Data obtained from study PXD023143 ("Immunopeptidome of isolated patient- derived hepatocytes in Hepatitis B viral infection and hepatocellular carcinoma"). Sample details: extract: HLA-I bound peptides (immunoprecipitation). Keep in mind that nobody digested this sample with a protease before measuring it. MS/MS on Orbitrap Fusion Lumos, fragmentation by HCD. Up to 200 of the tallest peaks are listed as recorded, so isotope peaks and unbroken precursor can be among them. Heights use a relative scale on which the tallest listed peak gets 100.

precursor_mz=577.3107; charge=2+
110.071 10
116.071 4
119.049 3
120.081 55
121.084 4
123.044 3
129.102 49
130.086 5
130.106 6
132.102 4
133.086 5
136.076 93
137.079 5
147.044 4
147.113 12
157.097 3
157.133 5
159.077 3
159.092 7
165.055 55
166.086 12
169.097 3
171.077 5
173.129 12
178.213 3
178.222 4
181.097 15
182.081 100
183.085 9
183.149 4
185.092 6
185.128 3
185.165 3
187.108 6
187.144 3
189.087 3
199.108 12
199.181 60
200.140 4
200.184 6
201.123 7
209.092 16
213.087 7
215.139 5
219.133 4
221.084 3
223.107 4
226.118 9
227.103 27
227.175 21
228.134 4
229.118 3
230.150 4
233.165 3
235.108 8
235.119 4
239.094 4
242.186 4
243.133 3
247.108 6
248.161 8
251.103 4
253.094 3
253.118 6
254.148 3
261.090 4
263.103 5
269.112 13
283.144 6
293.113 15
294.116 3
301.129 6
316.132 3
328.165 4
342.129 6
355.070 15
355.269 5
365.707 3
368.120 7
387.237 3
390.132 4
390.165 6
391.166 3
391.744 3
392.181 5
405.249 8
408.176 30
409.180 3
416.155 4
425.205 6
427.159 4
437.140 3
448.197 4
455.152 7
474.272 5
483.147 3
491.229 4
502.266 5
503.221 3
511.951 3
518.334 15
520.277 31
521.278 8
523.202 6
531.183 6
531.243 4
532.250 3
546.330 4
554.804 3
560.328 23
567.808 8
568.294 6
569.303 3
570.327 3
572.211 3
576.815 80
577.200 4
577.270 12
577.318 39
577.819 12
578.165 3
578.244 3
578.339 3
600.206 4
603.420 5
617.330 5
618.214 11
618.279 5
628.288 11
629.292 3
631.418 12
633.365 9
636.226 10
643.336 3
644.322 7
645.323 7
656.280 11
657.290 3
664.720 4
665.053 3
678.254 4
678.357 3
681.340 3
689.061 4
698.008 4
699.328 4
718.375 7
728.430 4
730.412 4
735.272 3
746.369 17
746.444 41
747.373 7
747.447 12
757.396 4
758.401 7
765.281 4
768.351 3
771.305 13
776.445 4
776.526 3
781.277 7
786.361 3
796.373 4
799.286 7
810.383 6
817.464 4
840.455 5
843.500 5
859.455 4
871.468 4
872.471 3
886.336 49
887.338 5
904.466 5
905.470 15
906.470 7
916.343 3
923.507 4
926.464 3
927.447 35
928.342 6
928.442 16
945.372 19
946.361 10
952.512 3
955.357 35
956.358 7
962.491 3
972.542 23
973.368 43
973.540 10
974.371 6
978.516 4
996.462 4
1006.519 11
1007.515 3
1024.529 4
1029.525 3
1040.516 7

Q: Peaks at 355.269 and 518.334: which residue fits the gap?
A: Delta = 163.065; match: tyrosine (Y) (residue mass 163.063).

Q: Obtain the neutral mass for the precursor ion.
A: It comes to 1152.607 Da, via (m/z − 1.00728) × 2.

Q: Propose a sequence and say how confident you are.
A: LIKYLDPEY (confidence 0.99)

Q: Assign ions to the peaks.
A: 182.08 y1, 136.08 imm(Y), 199.18 a2, 746.44 b6, 927.45 y7, 520.28 int(KYLD), 408.18 y3, 972.54 b8, 227.18 b2, 928.44 y7 isotope, 293.11 y2-H2O, 518.33 b4, 747.45 b6 isotope, 631.42 b5, 973.54 b8 isotope, 183.09 y1 isotope, 405.25 int(IKY), 521.28 int(KYLD) isotope, 523.20 y4, 342.13 int(DPE), 200.18 a2 isotope, 390.17 y3-H2O, 843.50 b7, 355.27 b3, 137.08 imm(Y) isotope, 603.42 a5, 392.18 int(YLD), 618.28 y5-H2O, 728.43 b6-H2O, 409.18 y3 isotope, 391.17 y3-H2O isotope, 294.12 y2-H2O isotope